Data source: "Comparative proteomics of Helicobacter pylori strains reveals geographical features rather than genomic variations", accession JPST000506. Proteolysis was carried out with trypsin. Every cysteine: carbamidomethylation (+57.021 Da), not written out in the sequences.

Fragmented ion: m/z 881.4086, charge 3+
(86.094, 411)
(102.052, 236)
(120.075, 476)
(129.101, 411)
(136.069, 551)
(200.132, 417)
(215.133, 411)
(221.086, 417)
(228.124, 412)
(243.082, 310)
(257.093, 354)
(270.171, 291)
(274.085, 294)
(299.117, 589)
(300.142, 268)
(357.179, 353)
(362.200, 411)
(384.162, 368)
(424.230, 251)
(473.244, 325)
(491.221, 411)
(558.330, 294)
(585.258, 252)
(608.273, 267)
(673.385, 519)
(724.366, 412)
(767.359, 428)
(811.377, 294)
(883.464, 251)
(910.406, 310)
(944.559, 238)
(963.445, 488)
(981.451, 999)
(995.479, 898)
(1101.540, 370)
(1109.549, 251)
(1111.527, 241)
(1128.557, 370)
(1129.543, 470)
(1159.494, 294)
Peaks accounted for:
- 362.200: y3
- 767.359: y6
- 995.479: y8
- 910.406: b8
- 981.451: b9
- 491.221: b9++
- 129.101: y1-H2O
- 473.244: y4-H2O
- 963.445: b9-H2O
- 357.179: int ENI
- 86.094: immonium L/I
Interpretation: NPEHTPYAAFYENILDEFENTK
P(correct): 60%
Observed mass: 2641.204 Da